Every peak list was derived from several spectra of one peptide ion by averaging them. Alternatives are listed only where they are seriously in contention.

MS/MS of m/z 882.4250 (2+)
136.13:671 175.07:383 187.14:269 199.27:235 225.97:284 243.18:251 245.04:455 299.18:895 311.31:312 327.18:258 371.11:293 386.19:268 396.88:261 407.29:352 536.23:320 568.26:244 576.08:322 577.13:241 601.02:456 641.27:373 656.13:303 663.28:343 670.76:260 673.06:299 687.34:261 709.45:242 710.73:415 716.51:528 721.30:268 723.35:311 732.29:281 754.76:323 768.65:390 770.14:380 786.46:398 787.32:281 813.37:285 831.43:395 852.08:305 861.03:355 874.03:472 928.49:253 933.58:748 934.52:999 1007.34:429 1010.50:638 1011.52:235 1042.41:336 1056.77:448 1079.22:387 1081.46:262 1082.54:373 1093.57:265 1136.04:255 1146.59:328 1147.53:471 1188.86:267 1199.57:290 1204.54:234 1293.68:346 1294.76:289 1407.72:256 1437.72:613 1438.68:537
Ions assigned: 175.07 (y1+ +R), 536.23 (y4+ +LTF), 786.46 (y6+ +SY), 933.58 (y7+ +F), 1146.59 (y9+ +NV), 1293.68 (y10+ +F), 1437.72 (y12+ +SG), 327.18 (b2+ +YY), 732.29 (b6+), 831.43 (b7+ +V), 813.37 (b7-H2O+), 299.18 (a2+), 386.19 (a3+), 1294.76 (y10+ isotope), 1438.68 (y12+ isotope)
Proposed peptide: YYSGFNVFSYLTFR
Probability correct: 99%
PTMs: none
Theoretical neutral mass: 1762.8355 Da
Intensity explained: 27%
Bonds covered: 8 of 13
From protein: Phospho-N-acetylmuramoyl-pentapeptide-transferase (mraY, P0A6W3)
Residues the ladder does not order: S3-G4, S9-Y10, L11-F13

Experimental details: Sample species: Escherichia coli. Fragmentation: HCD. The fragment scans are low resolution (about ±0.5 m/z).